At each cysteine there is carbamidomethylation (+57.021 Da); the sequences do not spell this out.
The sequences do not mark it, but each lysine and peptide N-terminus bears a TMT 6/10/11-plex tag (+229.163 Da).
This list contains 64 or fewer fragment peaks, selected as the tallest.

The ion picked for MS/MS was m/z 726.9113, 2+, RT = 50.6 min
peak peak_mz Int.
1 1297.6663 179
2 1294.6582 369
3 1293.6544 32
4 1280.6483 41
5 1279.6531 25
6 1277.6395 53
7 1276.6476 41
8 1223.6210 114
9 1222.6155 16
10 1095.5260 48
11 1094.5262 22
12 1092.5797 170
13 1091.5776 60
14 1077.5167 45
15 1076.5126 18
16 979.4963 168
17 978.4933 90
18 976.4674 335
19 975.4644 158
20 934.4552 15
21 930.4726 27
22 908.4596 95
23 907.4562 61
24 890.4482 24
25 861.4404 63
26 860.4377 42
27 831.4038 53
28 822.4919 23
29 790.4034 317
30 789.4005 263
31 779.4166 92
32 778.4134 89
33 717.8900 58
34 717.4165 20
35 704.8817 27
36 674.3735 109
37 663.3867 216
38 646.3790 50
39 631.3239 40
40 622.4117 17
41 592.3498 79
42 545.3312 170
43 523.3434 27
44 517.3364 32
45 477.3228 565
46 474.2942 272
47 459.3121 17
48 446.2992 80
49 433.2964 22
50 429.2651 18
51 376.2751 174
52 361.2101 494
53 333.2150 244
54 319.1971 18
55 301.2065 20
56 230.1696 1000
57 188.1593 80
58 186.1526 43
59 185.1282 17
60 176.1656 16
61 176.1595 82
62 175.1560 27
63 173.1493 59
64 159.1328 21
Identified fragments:
230.17 → tag ion
301.21 → b1
376.28 → y1
429.27 → b2
523.34 → y2
622.41 → y3
631.32 → b4
822.49 → y5
831.40 → b6
930.47 → b7
Suggested sequence: AQSDAEVFK
Conf.: fairly high
Explained intensity: 19%; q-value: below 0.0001; Protein's organism: Drosophila melanogaster; Observed mass: 1451.808 Da

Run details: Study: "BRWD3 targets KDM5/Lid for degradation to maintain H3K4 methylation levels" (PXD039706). The biological source of the sample is Drosophila melanogaster. Experimental condition: material: embryos; time: 18-24 h after egg laying; extract: anti-HA immunoprecipitation; mixed conditions: BRWD3-HA IP and Oregon-R control IP, 3 replicates each. The peptides result from digestion with trypsin. Which instrument and fragmentation? Orbitrap Fusion and HCD.